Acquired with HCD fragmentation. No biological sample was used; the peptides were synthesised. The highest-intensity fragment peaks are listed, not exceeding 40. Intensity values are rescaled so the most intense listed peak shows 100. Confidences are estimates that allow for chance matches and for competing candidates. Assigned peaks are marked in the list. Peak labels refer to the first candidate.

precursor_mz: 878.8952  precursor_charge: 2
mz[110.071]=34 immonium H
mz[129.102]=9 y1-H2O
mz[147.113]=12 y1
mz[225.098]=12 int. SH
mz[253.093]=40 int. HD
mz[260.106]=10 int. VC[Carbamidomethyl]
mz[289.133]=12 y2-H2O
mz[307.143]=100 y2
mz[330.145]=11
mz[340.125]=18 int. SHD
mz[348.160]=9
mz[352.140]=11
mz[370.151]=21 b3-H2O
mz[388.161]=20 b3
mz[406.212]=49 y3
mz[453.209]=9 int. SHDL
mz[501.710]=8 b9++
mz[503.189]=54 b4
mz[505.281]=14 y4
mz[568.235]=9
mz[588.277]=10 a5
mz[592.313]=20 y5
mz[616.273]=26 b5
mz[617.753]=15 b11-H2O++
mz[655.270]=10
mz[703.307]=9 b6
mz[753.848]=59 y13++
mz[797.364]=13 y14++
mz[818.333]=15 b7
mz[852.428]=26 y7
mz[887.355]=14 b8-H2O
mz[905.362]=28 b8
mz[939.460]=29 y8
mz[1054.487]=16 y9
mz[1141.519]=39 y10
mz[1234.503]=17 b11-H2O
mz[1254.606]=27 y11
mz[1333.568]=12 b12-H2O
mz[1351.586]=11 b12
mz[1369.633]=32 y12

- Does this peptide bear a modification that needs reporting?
  Yes, the following: carbamidomethylation on C14.

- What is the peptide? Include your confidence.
  YSHDLSDSPYSVVC[Carbamidomethyl]K
Estimated probability: 0.99
Other possibilities: none close